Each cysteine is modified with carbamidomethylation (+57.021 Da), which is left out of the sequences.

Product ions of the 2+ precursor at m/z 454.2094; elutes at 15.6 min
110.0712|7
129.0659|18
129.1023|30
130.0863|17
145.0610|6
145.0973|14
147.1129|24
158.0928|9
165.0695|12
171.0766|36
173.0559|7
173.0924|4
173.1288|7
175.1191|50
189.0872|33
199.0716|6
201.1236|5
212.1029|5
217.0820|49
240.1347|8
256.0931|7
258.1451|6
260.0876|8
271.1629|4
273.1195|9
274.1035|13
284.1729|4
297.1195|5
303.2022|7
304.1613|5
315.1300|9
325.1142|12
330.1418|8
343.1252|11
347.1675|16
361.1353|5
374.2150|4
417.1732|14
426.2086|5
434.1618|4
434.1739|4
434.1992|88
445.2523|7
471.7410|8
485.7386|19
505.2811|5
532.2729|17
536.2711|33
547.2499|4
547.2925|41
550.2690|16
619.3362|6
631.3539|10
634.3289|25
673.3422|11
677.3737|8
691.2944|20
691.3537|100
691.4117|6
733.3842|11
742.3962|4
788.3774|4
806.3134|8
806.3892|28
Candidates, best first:
1. TDGSISGDR (99%)
Calculated monoisotopic mass: 906.4043 Da
Matched intensity: 34%
From protein: RNA-binding protein FXR2 (FXR2, P51116)
Protein's organism: Homo sapiens
Measured neutral mass: 906.404 Da
Assignments:
* 434.20 = y4
* 175.12 = y1
* 217.08 = b2
* 189.09 = a2
* 347.17 = y3
* 417.17 = y4-NH3
* 274.10 = b3
* 343.13 = b4-H2O
* 158.09 = y1-NH3
* 273.12 = y2-NH3
* 260.09 = int(DGS)
* 330.14 = y3-NH3
* 240.13 = int(GSI-H2O)
* 256.09 = b3-H2O
* 258.15 = int(GSI)
* 199.07 = b2-H2O
* 361.14 = b4

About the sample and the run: Source species: Homo sapiens. Sample details: clinical group: histologically normal; time: adult; material: adrenal gland; extract: SDS-PAGE gel protein fractionation; method: gel fractionation, LTQ Orbitrap Elite; fraction: 09. The peptides come from proteins digested with trypsin. Acquired with HCD fragmentation.